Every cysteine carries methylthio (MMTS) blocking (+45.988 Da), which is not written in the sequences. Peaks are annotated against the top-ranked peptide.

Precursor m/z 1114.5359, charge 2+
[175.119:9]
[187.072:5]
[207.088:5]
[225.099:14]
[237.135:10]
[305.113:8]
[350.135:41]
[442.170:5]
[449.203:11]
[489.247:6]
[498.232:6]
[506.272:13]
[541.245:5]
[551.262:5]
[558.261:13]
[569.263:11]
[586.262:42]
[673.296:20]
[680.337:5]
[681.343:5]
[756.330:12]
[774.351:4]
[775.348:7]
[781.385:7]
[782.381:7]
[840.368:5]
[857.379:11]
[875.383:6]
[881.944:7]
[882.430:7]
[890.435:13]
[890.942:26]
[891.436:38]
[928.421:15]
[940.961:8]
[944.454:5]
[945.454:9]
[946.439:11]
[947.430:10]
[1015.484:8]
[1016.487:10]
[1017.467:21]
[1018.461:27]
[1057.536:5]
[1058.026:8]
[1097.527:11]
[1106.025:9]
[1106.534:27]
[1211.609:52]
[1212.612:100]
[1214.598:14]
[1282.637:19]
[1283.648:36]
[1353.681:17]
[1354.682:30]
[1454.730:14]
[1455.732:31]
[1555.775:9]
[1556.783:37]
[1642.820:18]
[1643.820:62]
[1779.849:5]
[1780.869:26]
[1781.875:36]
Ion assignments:
- y1, 175.119
- b2, 187.072
- int. HS-H2O, 207.088
- int. HS, 225.099
- int. VH, 237.135
- b3, 350.135
- b4, 449.203
- y4-NH3, 489.247
- y4, 506.272
- b5, 586.262
- b6, 673.296
- y6, 680.337
- b7-H2O, 756.330
- y7, 781.385
- b8-H2O, 857.379
- b8, 875.383
- y17²⁺, 890.435
- y17²⁺ iso1, 890.942
- y17²⁺ iso2, 891.436
- b9-H2O, 928.421
- y8, 944.454
- y9, 1015.484
- y9 iso1, 1016.487
- b10, 1017.467
- y10-NH3, 1097.527
- precursor-NH3²⁺, 1106.025
- y11, 1211.609
- y12, 1282.637
- y13, 1353.681
- y14, 1454.730
- y15, 1555.775
- y16, 1642.820
Possible identities:
1. DAYVHSTTAAPVAYTSSPAYR | 99%
Modified residues: none | Elemental formula: C99H146N26O33 | Theoretical neutral mass: 2227.0546 Da | Taxon: Diaphorina citri | Measured neutral mass: 2227.057 Da | Order taken from the database: D1-A2, P11-V12, P18-Y20

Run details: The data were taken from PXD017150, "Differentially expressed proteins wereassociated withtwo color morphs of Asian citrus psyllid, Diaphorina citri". The analysed material came from Diaphorina citri. Digested with trypsin. Acquired on Q Exactive.